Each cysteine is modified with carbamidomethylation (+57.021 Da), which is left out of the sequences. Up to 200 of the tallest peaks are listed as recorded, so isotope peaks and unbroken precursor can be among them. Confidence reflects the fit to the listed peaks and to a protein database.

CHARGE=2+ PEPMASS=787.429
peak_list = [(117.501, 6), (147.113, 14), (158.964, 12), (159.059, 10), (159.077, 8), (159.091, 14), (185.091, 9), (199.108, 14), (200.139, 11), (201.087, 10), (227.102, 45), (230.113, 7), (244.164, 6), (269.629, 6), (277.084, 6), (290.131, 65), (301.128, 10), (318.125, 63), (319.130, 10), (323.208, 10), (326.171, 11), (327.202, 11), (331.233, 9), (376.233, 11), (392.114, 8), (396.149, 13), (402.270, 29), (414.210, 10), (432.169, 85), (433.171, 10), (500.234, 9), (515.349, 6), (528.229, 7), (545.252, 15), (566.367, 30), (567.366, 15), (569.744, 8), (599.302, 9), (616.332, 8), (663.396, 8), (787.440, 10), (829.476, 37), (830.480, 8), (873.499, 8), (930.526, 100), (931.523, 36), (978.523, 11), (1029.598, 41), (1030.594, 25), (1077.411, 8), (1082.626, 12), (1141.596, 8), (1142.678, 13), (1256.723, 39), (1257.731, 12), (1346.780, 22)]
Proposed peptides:
- MWNLVTGQEIAALK [90%]
Share of listed intensity explained: 65% | Bonds covered: 9 of 13 | Source protein: Kinesin-like protein KIF21B (Kif21b, Q9QXL1) | Taxon: Mus musculus | Neutral mass: 1572.843 Da | Stretches of unproven order: M1-W2, G7-E9, A12-L13
Identified fragments:
- y1 +K, 147.113
- y3 +AL, 331.233
- y4 +A, 402.270
- y5 +I, 515.349
- y8 +GQE, 829.476
- y9 +T, 930.526
- y10 +V, 1029.598
- y11 +L, 1142.678
- y12 +N, 1256.723
- b2 +MW, 318.125
- b3 +N, 432.169
- b4 +L, 545.252
- b4-NH3, 528.229
- a2, 290.131
- int TG, 159.077
- int WN, 301.128
- int NLV, 327.202
- int WNL, 414.210
- imm W, 159.091
- b2 isotope, 319.130
- b3 isotope, 433.171
- y8 isotope, 830.480
- y9 isotope, 931.523
- y10 isotope, 1030.594
- y12 isotope, 1257.731

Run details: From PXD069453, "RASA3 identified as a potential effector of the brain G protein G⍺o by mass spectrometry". Sample: Mus musculus. Whole brain lysate pretreated with GDP or GTPγS; anti-Gαo or control IgG crosslinked-bead IP; short SDS-PAGE gel plug, in-gel trypsin digestion; nanoACQUITY UPLC C18, Q Exactive Plus DDA HCD. Experimental condition: material: whole brain lysate immunoprecipitate; treatment: control IgG IP; extract: gel plug in-gel tryptic digest. The digesting enzyme was trypsin. Mass spectrometer: Q Exactive Plus. Fragmentation method: HCD.